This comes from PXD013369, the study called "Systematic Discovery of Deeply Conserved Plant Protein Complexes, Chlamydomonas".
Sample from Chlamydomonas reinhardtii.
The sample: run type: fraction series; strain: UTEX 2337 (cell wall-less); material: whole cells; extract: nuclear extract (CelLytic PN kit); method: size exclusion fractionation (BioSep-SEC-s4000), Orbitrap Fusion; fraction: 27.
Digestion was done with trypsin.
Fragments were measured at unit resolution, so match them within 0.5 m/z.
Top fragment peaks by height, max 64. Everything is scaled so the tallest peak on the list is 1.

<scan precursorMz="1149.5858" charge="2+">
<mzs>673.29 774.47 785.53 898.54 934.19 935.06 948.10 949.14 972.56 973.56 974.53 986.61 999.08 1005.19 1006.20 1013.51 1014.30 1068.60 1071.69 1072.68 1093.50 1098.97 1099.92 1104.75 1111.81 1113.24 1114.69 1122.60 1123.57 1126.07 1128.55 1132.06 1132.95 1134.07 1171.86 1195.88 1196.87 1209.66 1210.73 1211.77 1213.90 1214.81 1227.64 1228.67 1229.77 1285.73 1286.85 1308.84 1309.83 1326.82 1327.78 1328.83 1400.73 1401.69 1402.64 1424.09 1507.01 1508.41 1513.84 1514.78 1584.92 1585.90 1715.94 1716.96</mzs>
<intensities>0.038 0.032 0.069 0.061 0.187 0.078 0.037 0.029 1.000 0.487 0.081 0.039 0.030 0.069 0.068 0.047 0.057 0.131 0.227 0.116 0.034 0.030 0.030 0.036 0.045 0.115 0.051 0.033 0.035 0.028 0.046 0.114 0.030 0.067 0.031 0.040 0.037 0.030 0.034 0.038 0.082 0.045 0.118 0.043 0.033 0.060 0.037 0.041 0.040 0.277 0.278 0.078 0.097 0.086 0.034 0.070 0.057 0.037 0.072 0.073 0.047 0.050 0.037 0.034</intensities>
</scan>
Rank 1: LGADIIMALDDVVPTTTNDPAR
Estimated confidence: very high, 99%
Also possible: none close
PTMs: none; Chemical formula: C98H164N26O35S; Theoretical neutral mass: 2297.1573 Da; Explained intensity: 63%; Protein: Queuine tRNA-ribosyltransferase catalytic subunit 1 (CHLRE_12g558400v5, A0A2K3D5N3); Protein's organism: Chlamydomonas reinhardtii
What each peak is: 972.56: y9; 973.56: y9 iso1; 1327.78: b13 iso1; 1326.82: b13; 1071.69: y10; 1227.64: b12; 1072.68: y10 iso1; 1400.73: y13; 1401.69: y13 iso1; 1514.78: y14 iso1; 1513.84: y14; 785.53: b8; 898.54: b9; 1285.73: y12; 1585.90: y15 iso1; 1584.92: y15; 1013.51: b10; 1128.55: b11; 1228.67: b12 iso1; 1308.84: b13-H2O; 1309.83: b13-H2O iso1; 673.29: y6; 1715.94: y16; 1286.85: y12 iso1; 1716.96: y16 iso1; 774.47: y7; 1209.66: b12-H2O